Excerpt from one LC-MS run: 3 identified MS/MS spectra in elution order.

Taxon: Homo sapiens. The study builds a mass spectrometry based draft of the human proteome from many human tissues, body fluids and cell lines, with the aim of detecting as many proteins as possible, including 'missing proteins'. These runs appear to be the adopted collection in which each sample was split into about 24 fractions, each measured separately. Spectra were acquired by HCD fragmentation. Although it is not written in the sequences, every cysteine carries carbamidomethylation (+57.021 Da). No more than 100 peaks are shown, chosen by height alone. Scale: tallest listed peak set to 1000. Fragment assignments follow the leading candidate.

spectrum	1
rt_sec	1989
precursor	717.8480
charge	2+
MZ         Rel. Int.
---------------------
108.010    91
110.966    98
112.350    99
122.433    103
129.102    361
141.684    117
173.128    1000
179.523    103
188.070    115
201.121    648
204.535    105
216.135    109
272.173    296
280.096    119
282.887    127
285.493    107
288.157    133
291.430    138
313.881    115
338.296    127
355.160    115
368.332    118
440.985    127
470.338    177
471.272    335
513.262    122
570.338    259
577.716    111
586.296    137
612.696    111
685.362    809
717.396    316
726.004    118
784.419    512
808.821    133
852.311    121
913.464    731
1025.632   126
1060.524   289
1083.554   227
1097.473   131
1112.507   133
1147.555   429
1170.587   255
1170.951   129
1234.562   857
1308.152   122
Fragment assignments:
- a2, 173.128
- y11, 1234.562
- y6, 685.362
- y8, 913.464
- b2, 201.121
- y7, 784.419
- y10, 1147.555
- y4, 471.272
- y2, 272.173
- y9, 1060.524
- y5, 570.338
- y11-CH4SO, 1170.587
- y10-CH4SO, 1083.554
- b3, 288.157
Candidate sequences:
1. SLSSM[Oxidation]EVDVQAPR, 99%
Share of listed intensity explained: 61%
Order not shown by the fragments: S1-L2, Q10-A11, P12-R13

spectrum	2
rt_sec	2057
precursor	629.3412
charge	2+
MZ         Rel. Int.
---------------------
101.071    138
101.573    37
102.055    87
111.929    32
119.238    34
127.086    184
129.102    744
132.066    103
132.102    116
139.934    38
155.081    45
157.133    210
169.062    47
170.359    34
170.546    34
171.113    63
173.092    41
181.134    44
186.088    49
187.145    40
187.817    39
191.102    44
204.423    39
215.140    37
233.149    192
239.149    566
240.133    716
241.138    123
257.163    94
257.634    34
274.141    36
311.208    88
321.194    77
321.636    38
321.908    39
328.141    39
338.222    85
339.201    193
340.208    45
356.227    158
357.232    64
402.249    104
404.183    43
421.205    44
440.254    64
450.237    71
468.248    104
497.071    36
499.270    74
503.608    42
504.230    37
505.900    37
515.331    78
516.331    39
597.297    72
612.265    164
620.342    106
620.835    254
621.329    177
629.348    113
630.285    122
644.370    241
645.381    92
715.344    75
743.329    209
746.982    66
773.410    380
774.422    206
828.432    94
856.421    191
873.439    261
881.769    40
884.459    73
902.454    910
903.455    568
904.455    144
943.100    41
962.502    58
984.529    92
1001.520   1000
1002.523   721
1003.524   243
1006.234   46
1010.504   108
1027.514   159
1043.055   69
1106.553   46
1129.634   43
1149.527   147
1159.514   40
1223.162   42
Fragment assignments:
- y8, 1001.520
- y7, 902.454
- y8 13C, 1002.523
- b2-NH3, 240.133
- y7 13C, 903.455
- b2-H2O, 239.149
- y6, 773.410
- parent-NH3++, 620.835
- y8 13C2, 1003.524
- y5, 644.370
- b3-NH3, 339.201
- b3, 356.227
- y7 13C2, 904.455
- a1, 101.071
- b2-NH3 13C, 241.138
- y1, 132.102
- parent-H2O++, 620.342
- b4-NH3, 468.248
- y3, 402.249
- b2, 257.163
- imm E, 102.055
- b3-H2O, 338.222
- y4, 515.331
- y7-H2O, 884.459
- b5-NH3, 597.297
- b3 13C, 357.232
- b3-NH3 13C, 340.208
- y9, 1129.634
- y4 13C, 516.331
Candidate sequences:
1. QKVEEELNRL, 99%
Share of listed intensity explained: 57%
Order not shown by the fragments: N8-R9

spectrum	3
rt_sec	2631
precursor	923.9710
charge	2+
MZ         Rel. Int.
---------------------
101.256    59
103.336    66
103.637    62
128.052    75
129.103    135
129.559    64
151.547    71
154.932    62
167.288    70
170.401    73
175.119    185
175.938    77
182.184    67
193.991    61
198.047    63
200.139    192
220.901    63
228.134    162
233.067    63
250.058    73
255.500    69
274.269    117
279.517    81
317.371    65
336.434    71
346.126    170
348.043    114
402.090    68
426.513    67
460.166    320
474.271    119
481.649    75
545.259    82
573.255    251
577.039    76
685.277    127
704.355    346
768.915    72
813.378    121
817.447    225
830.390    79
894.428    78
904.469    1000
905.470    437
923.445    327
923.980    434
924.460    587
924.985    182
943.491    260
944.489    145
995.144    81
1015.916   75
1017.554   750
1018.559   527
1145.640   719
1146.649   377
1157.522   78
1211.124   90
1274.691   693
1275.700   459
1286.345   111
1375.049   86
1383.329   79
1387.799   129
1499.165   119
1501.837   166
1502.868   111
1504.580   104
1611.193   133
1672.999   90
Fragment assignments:
- y8, 904.469
- y9, 1017.554
- y10, 1145.640
- y11, 1274.691
- y9 13C, 1018.559
- y11 13C, 1275.700
- y8 13C, 905.470
- parent++, 923.980
- y10 13C, 1146.649
- y6, 704.355
- b4, 460.166
- b8, 943.491
- b5, 573.255
- y7, 817.447
- NL-CO internal, 200.139
- y1, 175.119
- b3, 346.126
- y13, 1501.837
- NL internal, 228.134
- b8 13C, 944.489
- y12, 1387.799
- b6-NH3, 685.277
- b7-NH3, 813.378
- y4, 474.271
- a5, 545.259
- b7, 830.390
Candidate sequences:
1. DTENLEKISITEGIER, 99%
Share of listed intensity explained: 66%
Order not shown by the fragments: D1-E3, T11-E12, G13-E15